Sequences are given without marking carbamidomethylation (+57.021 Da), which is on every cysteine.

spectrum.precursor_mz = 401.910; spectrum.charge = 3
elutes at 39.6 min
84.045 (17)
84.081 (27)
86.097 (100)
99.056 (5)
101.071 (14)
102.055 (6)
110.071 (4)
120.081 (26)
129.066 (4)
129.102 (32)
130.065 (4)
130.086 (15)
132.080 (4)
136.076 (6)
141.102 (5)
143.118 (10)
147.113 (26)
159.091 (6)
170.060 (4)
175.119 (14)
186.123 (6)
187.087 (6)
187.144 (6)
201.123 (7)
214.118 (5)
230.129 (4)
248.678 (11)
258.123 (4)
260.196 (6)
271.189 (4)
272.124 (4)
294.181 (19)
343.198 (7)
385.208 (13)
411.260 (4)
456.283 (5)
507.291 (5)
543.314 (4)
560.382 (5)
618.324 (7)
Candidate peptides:
1) VKDILQNVFK | high, 99%
Modified residues: none; Cleavages seen: 5 of 9; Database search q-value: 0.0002; Observed mass: 1202.708 Da; Residues the ladder does not order: V1-D3, L5-Q6, N7-V8
Assigned peaks: {"y1+": 147.113, "y2+": 294.181, "y4+": 507.291, "b3+": 343.198, "b4+": 456.283, "y1-H2O+": 129.102, "y1-NH3+": 130.086, "y5-NH3+": 618.324, "int NV-CO": 186.123, "int NV": 214.118, "Imm-Q-NH3": 84.045, "Imm-K-NH3": 84.081, "Imm-L/I": 86.097, "Imm-Q": 101.071, "Imm-F": 120.081}

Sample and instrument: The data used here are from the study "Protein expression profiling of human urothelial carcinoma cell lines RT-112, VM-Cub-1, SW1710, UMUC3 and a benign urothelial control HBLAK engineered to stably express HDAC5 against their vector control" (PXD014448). The origin of the sample is Homo sapiens. Sample conditions: strain: SW1710; material: cultured cells; genotype: empty vector control; health: urothelial carcinoma; medium: DMEM GlutaMAX with 10% fetal calf serum. Protease used: trypsin. Fragment spectra were generated by HCD and measured on Q Exactive.